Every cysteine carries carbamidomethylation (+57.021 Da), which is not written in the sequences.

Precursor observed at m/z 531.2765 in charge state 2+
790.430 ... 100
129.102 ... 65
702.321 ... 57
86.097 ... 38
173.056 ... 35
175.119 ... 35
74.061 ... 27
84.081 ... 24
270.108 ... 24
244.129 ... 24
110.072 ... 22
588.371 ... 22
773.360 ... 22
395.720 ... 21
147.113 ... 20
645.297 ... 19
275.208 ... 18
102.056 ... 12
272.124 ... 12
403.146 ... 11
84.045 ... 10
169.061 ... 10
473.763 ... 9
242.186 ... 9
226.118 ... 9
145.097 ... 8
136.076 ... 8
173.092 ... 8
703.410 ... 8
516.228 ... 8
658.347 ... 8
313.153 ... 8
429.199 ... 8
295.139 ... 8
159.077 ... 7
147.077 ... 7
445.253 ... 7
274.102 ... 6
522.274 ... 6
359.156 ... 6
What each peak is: y1 (147.113) | y2 (275.208) | y5 (588.371) | y7 (790.430) | y7++ (395.720) | y8++ (445.253) | y9++ (473.763) | b2 (173.056) | b3 (272.124) | b4 (359.156) | y1-H2O (129.102) | a3 (244.129) | prec-H2O++ (522.274) | int LK (242.186) | int SDA (274.102) | int SDAE (403.146) | int DAEL (429.199) | imm. E-H2O (84.045) | imm. K-NH3 (84.081) | imm. L/I (86.097) | imm. E (102.056)
Sequence: DGVSDAELKK, probability 0.99
Modified residues: none
Chemical formula: C44H76N12O18
Precursor mass error: -1.5 ppm
Explained intensity: 61%
Cleavages seen: 7 of 9
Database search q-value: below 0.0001
From protein: Peptidase, M16 (Pitrilysin) family (MXAN_0791, Q1DE69)
Precursor neutral mass: 1060.538 Da
Order not fixed by the main ion series: A6-L8

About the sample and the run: The biological material was derived from Myxococcus xanthus DK 1622. Conditions of this sample: strain: DK1622 derivative. For digestion, trypsin was used. Recorded on Q Exactive.